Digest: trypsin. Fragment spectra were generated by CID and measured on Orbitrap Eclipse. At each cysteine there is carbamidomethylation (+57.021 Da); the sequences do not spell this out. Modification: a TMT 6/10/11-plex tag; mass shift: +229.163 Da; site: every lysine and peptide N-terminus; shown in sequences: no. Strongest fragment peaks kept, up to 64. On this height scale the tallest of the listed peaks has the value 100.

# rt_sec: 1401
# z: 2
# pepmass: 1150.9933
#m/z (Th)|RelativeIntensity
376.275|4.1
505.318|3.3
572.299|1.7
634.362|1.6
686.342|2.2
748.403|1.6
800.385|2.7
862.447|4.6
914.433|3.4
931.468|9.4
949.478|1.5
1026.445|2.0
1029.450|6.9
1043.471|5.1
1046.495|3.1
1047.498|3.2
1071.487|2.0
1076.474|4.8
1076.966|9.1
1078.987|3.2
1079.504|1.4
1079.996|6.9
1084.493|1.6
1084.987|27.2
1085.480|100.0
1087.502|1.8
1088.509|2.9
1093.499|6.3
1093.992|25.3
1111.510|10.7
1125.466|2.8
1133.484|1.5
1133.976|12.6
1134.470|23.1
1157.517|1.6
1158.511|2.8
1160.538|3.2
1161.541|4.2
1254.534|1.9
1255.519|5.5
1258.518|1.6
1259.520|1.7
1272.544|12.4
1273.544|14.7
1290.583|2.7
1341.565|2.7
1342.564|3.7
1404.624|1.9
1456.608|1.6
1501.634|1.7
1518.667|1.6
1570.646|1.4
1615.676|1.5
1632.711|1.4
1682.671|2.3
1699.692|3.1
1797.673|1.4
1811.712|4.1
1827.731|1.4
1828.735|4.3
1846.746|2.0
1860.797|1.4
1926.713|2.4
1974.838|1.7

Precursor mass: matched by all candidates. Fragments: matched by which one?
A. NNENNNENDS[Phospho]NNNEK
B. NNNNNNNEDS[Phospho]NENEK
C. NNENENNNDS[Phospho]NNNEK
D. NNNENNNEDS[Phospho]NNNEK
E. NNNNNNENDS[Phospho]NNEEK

Answer: E
Tally of matched b and y ions: 2 for A, 11 for B, 2 for C, 5 for D and 14 for E.

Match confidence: 0.99
Explained peaks: y1 at 376.275 | y2 at 505.318 | b3 at 572.299 | y3 at 634.362 | b4 at 686.342 | y4 at 748.403 | b5 at 800.385 | y5 at 862.447 | b6 at 914.433 | y6-H3PO4 at 931.468 | b7-NH3 at 1026.445 | y6 at 1029.450 | b7 at 1043.471 | y7-H3PO4 at 1046.495 | y7-H3PO4 isotope at 1047.498 | b8 at 1157.517 | y8-H3PO4 at 1160.538 | y8-H3PO4 isotope at 1161.541 | b9-H2O at 1254.534 | b9-NH3 at 1255.519 | y8 at 1258.518 | y8 isotope at 1259.520 | b9 at 1272.544 | b9 isotope at 1273.544 | b10-H3PO4 at 1341.565 | b10-H3PO4 isotope at 1342.564 | b14-H3PO4 at 1827.731